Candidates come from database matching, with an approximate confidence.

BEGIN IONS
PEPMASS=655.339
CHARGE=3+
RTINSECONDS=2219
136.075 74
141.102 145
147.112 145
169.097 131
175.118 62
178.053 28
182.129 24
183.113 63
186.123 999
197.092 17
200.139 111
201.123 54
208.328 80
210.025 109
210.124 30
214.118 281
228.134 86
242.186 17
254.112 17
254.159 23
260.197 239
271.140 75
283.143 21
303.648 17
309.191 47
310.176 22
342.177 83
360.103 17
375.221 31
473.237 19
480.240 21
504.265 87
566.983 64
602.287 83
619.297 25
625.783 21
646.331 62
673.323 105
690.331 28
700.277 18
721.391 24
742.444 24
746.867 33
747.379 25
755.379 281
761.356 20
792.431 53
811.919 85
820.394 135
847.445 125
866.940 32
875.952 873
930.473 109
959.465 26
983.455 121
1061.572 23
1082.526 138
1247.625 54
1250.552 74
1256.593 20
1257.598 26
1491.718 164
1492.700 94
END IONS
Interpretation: NVGAIPRPEAPTAADEDLK (very strong)
PTMs: none; Cleavages seen: 12 of 18; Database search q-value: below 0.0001; Source protein: Methionine--tRNA ligase (metG, A0A9R0P668); Protein's organism: Amycolatopsis mediterranei; Observed mass: 1962.995 Da; Order taken from the database: N1-V2, P6-R7, P8-A10, P11-A13
Matched peaks: y1 (147.112); y2 (260.197); y3 (375.221); y4 (504.265); y5 (619.297); y6 (690.331); y9 (959.465); y9(2+) (480.240); y12 (1256.593); y14(2+) (755.379); y15(2+) (811.919); y16(2+) (847.445); y17(2+) (875.952); b2 (214.118); b3 (271.140); b4 (342.177); y2-H2O (242.186); y14-NH3(2+) (746.867); y17-H2O(2+) (866.940); b2-NH3 (197.092); b3-NH3 (254.112); a2 (186.123); int(AP-CO) (141.102); int(AP) (169.097); int(VGA) (228.134); int(PR) (254.159); int(DED) (360.103); y12+i (1257.598)

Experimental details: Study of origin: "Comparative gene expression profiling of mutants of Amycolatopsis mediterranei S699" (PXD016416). Sample organism: Amycolatopsis mediterranei S699. Recorded for this sample: material: cells. Proteins were cut into peptides with trypsin. Acquisition instrument: Q Exactive.